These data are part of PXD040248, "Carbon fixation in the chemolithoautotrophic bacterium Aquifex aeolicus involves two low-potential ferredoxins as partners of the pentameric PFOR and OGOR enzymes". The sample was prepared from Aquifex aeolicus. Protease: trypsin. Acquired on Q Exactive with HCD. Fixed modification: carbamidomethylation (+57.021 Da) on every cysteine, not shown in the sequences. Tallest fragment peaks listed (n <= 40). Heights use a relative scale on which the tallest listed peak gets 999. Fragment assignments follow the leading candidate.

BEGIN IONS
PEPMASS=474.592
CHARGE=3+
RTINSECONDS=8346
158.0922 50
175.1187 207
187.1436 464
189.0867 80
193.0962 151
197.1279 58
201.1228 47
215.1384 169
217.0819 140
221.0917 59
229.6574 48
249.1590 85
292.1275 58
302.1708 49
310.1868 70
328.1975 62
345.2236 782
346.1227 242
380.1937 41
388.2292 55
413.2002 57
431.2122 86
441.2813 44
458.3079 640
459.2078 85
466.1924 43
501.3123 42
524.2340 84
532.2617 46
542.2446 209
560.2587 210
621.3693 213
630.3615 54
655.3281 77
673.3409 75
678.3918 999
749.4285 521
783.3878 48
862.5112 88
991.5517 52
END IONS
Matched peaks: 158.09 = y1-NH3, 175.12 = y1, 187.14 = a2, 189.09 = internal SE-CO, 193.10 = internal GY-CO, 197.13 = b2-H2O, 201.12 = internal LS, 215.14 = b2, 217.08 = internal SE, 221.09 = internal GY, 229.66 = y4++, 292.13 = internal AGY, 302.17 = b3, 328.20 = y3-NH3, 345.22 = y3, 346.12 = internal SEE, 413.20 = b4-H2O, 431.21 = b4, 441.28 = y4-NH3, 458.31 = y4, 459.21 = internal LSEE, 532.26 = a5, 542.24 = b5-H2O, 560.26 = b5, 621.37 = y5, 655.33 = b6-H2O, 673.34 = b6, 678.39 = y6, 749.43 = y7, 783.39 = b8-H2O, 862.51 = y8, 991.55 = y9
Sequence: TLSEEIAGYLGLR (secure, 99%)
Modifications: none | Explained intensity: 93% | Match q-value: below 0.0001 | Source protein: Ribose-phosphate pyrophosphokinase (prs, O67556) | Location: 14-26 | Protein's organism: Aquifex aeolicus | Stretches of unproven order: T1-L2, G11-L12